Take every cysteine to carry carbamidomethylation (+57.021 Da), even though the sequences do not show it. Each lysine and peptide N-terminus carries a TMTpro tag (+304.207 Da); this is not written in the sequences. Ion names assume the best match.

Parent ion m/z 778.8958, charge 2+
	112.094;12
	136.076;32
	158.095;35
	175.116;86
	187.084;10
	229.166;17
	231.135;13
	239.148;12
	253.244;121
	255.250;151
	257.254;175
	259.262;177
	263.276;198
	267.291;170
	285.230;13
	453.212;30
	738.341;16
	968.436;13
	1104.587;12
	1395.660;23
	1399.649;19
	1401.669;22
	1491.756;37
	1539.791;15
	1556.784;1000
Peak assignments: 136.076 [Imm-Y] | 158.095 [y1-NH3] | 175.116 [y1] | 453.212 [y3] | 738.341 [y6] | 968.436 [y8] | 1104.587 [b8] | 1556.784 [prec]
Best hit: GVQTEGLDYDR
Probability: 0.85
Could also be: anything else 0.15
Calculated monoisotopic mass: 1555.7803 Da
Bonds covered: 4 of 10
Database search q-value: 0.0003
Residues whose order the peaks leave open: G1-Q3, T4-E5, G6-D8, Y9-D10

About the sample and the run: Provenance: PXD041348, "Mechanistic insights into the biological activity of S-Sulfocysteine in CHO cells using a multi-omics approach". Sample organism: Cricetulus griseus. The sample: run type: fraction series; strain: CHO-K1 GS; material: cells; extract: tryptic peptides, high pH reversed-phase fraction; fraction: fraction 1. The enzyme used for digestion was trypsin. Mass spectrometer used: timsTOF Pro.